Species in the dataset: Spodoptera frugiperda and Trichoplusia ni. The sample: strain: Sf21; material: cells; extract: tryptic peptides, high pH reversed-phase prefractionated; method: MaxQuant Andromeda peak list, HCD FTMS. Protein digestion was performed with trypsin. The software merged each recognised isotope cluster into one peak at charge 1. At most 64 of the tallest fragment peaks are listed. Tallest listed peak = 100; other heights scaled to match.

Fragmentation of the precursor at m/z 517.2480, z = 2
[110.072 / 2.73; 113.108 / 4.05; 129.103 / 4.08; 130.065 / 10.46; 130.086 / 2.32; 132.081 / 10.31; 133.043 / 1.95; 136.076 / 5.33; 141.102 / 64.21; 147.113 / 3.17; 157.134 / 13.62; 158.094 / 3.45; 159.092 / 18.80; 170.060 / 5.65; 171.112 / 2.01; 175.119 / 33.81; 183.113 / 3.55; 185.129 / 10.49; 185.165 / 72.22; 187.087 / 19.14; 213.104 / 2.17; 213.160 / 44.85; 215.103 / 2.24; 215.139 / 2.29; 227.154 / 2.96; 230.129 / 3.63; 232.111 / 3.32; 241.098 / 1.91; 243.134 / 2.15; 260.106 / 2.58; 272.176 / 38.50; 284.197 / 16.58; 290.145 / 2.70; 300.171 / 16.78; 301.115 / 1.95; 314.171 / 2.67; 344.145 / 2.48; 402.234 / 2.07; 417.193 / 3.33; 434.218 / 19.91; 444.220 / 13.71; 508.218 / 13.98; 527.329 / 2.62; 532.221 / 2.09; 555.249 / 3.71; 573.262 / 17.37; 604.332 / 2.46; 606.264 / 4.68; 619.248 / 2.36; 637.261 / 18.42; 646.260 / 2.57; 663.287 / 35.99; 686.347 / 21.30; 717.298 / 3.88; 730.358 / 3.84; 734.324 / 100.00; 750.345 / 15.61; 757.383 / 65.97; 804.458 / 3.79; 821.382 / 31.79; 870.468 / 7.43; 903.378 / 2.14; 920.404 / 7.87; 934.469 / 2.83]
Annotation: [(734.324, "y7"), (272.176, "a2"), (663.287, "y6"), (175.119, "y1"), (434.218, "y3"), (159.092, "immonium W"), (300.171, "b2"), (920.404, "y8"), (606.264, "y5"), (717.298, "y7-NH3"), (158.094, "y1-NH3"), (417.193, "y3-NH3"), (646.260, "y6-NH3"), (903.378, "y8-NH3"), (532.221, "y4-NH3"), (301.115, "int. AGGD"), (133.043, "immonium C(cam)")]
What it could be:
#1 LWAGGDC[Carbamidomethyl]VR	almost certain
Backbone bonds with an ion: 6 of 8
Neutral mass: 1032.481 Da